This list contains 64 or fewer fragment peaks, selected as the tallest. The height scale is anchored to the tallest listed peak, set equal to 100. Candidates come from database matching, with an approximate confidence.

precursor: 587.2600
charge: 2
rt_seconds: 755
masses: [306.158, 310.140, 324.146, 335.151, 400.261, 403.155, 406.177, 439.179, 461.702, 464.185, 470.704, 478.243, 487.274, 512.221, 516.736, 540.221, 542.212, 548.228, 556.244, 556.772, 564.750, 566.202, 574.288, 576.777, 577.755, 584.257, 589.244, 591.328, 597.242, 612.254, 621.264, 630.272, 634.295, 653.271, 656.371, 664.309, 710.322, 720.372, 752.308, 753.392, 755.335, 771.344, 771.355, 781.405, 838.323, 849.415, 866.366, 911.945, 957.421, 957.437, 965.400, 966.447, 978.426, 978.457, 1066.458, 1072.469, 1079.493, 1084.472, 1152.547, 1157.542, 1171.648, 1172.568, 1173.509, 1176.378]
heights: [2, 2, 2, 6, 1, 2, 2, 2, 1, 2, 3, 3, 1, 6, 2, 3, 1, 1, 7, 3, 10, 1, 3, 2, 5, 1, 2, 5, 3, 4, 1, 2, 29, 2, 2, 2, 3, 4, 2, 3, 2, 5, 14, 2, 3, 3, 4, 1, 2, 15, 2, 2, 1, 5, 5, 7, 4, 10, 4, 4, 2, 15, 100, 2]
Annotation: 335.151 y2, 403.155 b3, 464.185 y3, 470.704 y7-NH3++, 512.221 a4, 540.221 b4, 597.242 b5, 634.295 y5, 710.322 b6, 771.355 y6, 957.437 y7, 1072.469 y8, 1173.509 precursor
Candidate: TDWHGLEC[Carbamidomethyl]R [99%]
Calculated monoisotopic mass: 1172.5033 Da
Mass error: +1.8 ppm
Backbone bonds with an ion: 7 of 8
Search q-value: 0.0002
Source protein: PDZ domain-containing protein (Amuc_2107, B2UPN8)
Precursor neutral mass: 1172.505 Da
Specificity: one end was not made by the enzyme

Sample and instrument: The sample was sourced from Akkermansia muciniphila ATCC BAA-835. Conditions of this sample: strain: ATCC BAA-835; treatment: monoculture; medium: BHI base medium; material: cell pellet; time: 24 h. Enzyme used for proteolysis: trypsin. Spectra from timsTOF Pro.